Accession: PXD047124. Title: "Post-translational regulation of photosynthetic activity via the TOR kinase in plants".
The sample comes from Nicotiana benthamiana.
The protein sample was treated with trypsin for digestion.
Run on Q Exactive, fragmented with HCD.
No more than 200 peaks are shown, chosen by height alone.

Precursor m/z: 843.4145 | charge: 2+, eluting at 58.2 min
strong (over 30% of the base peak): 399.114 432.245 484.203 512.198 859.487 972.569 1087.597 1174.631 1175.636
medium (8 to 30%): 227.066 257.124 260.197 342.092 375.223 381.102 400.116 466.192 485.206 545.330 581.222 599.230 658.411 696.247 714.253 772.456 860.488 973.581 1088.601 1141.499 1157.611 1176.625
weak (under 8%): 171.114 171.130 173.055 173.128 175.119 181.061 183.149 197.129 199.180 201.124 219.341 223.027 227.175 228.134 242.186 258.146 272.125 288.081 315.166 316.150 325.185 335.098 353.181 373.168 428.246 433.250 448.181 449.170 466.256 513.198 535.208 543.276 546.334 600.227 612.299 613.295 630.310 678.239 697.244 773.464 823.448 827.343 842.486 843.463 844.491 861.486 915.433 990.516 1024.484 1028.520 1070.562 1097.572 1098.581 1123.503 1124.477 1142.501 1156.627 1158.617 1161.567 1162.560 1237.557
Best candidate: [Gln->pyro-Glu]-QDDGLSDLSNLLGDLK (99%)
Bonds covered: 13 of 15 | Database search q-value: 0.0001 | Protein: SNAP25 homologous protein SNAP33 (LOC104247503, A0A1U7YRJ0) | Position in protein: 244-259 | Measured neutral mass: 1684.814 Da
Matched peaks: 260.197: y2; 375.223: y3; 432.245: y4; 545.330: y5; 658.411: y6; 772.456: y7; 859.487: y8; 972.569: y9; 1087.597: y10; 1174.631: y11; 227.066: b2; 342.092: b3; 399.114: b4; 512.198: b5; 599.230: b6; 714.253: b7; 827.343: b8; 1141.499: b11; 242.186: y2-H2O; 1070.562: y10-NH3; 1156.627: y11-H2O; 1157.611: y11-NH3; 381.102: b4-H2O; 581.222: b6-H2O; 696.247: b7-H2O; 1124.477: b11-NH3; 1237.557: b12-NH3; 484.203: a5; 171.114: GL internal; 173.055: DG internal; 173.128: LS-CO internal; 199.180: LL-CO internal; 201.124: LS internal; 227.175: LL internal; 228.134: NL internal; 258.146: GLS internal; 288.081: DDG internal; 315.166: LSN internal; 316.150: LSD internal; 400.116: b4 isotope; 433.250: y4 isotope; 485.206: a5 isotope; 513.198: b5 isotope; 546.334: y5 isotope; 773.464: y7 isotope; 860.488: y8 isotope; 861.486: y8 2nd isotope; 973.581: y9 isotope; 1088.601: y10 isotope; 1142.501: b11 isotope; 1158.617: y11-NH3 isotope; 1175.636: y11 isotope